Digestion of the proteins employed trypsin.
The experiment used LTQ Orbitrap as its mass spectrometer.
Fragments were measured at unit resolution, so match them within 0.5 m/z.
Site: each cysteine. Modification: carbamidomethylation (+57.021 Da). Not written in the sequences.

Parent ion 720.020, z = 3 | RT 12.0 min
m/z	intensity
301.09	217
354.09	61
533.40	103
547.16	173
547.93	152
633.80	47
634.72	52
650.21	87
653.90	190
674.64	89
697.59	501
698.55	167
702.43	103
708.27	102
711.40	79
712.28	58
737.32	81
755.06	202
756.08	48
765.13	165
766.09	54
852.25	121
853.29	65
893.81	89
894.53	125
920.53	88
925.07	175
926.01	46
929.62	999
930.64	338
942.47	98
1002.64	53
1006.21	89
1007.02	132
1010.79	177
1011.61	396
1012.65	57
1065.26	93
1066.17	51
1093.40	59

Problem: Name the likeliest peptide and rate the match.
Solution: HYAYDDKGDLKDGGITVYK (almost certain)

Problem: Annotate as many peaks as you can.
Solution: 929.62 y17++, 697.59 y13++, 301.09 b2+, 755.06 y14++, 653.90 b11++, 1010.79 y18++, 925.07 b17++, 547.16 y10++, 765.13 b6+, 852.25 y8+, 702.43 b12-H2O++, 533.40 b9++, 1065.26 b9+, 1006.21 b18++, 893.81 y16++, 920.53 y17-H2O++, 650.21 b5+, 737.32 y7+, 711.40 b12++, 853.29 y8+ iso1, 354.09 b3-H2O+, 1093.40 y10+, 766.09 b6+ iso1, 1066.17 b9+ iso1, 633.80 y12++

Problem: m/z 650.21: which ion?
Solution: m/z: 650.21 | Ion: b5+ | Description: the first 5 residues (HYAYD), charge 1+

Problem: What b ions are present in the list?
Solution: b2, b5, b6, b9, b11, b12, b17 and b18.

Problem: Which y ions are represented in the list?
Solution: y7, y8, y10, y12, y13, y14, y16, y17 and y18.

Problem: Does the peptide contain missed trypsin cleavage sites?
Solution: The enzyme failed to cut after K7 and K11, giving a count of 2.